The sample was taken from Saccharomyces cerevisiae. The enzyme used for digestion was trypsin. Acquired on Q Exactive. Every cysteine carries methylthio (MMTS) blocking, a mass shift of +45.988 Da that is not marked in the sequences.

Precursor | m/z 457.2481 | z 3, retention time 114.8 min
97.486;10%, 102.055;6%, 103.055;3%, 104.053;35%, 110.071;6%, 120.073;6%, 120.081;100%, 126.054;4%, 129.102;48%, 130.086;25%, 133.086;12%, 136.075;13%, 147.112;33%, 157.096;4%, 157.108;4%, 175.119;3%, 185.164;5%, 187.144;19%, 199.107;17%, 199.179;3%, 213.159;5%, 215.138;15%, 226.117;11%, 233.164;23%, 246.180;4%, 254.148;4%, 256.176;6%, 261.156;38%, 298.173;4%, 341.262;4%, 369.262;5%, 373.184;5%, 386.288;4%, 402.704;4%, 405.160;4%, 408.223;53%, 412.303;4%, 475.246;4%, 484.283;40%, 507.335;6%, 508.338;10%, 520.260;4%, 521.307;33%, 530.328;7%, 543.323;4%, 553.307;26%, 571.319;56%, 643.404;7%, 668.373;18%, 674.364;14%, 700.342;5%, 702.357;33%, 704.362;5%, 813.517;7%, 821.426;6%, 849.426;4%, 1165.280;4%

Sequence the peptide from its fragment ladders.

The precursor sits at m/z 457.2481 with charge 3+, so the neutral mass is 1368.722 Da.

The y series goes from the C-terminus, and its starting value is water plus a proton (19.018):
y1 147.112: +128.094 = K
y2 261.156: +114.044 = N
y3 408.223: +147.067 = F
y4 521.307: +113.084 = L/I
y5 668.373: +147.066 = F
MH+ - last y ion: 701.36 = a gap of unknown composition

b series from the N-terminal end, starting value H+ (1.007):
b2 256.176: +255.169 = possibly R + V
b3 369.262: +113.086 = L/I
b4 484.283: +115.021 = a gap consistent with D
b5 571.319: +87.036 = S
b6 702.357: +131.038 = M
b7 849.426: +147.069 = F

The steps fix (255.169 Da)L(115.021 Da)SMFLFNK, where a mass stands for residues that they leave open. Any L could be I.

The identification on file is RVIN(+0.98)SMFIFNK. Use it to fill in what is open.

RV weighs 255.170, for the gap of 255.169.
N(+0.98) weighs 115.027, for the gap of 115.021.
Total: 1368.722 Da calculated, 1368.722 Da from the precursor.

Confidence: 99%
Peak assignments: y_1 (147.112), y_2 (261.156), y_3 (408.223), y_4 (521.307), y_5 (668.373), b_2 (256.176), b_3 (369.262), b_4 (484.283), b_5 (571.319), b_6 (702.357), b_7 (849.426), y_1-H2O (129.102), y_1-NH3 (130.086), b_2-NH3²⁺ (120.081), b_5-H2O (553.307), a_3 (341.262), a_5 (543.323), a_6 (674.364), a_7 (821.426), int(VI-CO) (185.164), int(VI) (213.159), Imm-M (104.053)